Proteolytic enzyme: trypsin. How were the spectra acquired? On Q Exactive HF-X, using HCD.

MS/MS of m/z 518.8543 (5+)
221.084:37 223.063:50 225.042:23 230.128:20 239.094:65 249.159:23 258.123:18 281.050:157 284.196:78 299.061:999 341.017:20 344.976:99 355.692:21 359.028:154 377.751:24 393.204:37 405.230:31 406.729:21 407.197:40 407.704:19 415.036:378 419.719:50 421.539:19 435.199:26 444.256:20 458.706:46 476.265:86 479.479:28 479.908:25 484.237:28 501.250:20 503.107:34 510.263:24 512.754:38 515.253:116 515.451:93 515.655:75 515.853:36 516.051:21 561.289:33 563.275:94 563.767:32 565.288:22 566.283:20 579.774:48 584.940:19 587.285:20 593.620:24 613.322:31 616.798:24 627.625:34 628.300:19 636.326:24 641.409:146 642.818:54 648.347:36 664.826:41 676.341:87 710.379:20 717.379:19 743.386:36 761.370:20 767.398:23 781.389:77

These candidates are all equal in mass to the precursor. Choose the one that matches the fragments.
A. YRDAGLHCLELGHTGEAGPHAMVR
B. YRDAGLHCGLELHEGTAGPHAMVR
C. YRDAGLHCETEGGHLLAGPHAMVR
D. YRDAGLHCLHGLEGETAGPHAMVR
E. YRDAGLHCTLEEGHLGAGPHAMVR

(A)
Count the b and y ions that match: 22 for A, 16 for B, 13 for C, 16 for D and 13 for E.

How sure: confident
Assigned peaks: {"y3": 405.23, "y4": 476.27, "y5": 613.32, "y6": 710.38, "y6^2+": 355.69, "y7": 767.40, "y8^2+": 419.72, "y9^2+": 484.24, "y10^2+": 512.75, "y11^2+": 563.28, "y12^3+": 421.54, "y15^2+": 781.39, "b3": 435.20, "b6": 676.34, "b7^2+": 407.20, "b8^2+": 458.71, "b9^2+": 515.25, "b10^2+": 579.77, "b11^2+": 636.33, "b12^2+": 664.83, "b16^3+": 584.94, "b18^3+": 627.63, "a6": 648.35, "parent-NH3^5+": 515.45, "parent-NH3^5+ isotope": 515.66, "parent-NH3^5+ 2nd isotope": 515.85, "parent-NH3^5+ 3rd isotope": 516.05}